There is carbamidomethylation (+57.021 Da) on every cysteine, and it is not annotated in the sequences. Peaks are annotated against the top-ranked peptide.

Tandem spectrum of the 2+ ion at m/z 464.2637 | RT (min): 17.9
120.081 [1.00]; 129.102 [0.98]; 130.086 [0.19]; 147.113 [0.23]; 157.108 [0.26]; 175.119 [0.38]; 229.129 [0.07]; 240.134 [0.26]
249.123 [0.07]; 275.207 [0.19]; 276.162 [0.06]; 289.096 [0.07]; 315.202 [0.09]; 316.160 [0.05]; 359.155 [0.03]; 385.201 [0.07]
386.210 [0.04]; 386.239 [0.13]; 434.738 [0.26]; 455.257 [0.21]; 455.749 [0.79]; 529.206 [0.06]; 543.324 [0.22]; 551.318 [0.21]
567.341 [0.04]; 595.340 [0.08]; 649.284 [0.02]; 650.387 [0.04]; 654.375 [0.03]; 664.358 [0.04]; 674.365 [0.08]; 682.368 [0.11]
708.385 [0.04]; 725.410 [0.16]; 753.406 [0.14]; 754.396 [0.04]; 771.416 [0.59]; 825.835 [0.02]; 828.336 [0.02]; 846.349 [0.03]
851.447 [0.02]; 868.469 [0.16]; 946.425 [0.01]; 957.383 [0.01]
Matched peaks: 175.119 y1 +R | 543.324 y5 | 674.365 y6 +M | 771.416 y7 +P | 386.210 y7^2 | 385.201 b3 +RPM | 595.340 b5 +PL | 682.368 b6 +S | 753.406 b7 +A | 157.108 y1-18 | 229.129 y2-17 | 316.160 y3-17 | 754.396 y7-17 | 664.358 b6-18 | 567.341 a5 | 654.375 a6 | 725.410 a7 | 455.257 prec-18^2 | 455.749 prec-17^2
Top hit: RPMPLSAR [high]
Modified residues: none
Molecular formula: C39H70N14O10S
Theoretical neutral mass: 926.5120 Da
Intensity explained: 45%
Cleavages seen: 6 of 7
Protein: General transcription factor 3C polypeptide 1 (GTF3C1, Q12789)
Position in protein: 1163-1170
Protein's organism: Homo sapiens
Precursor neutral mass: 926.513 Da
Order not shown by the fragments: P4-L5

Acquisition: Derived from Homo sapiens. The digestion used trypsin. The spectra were recorded with HCD fragmentation.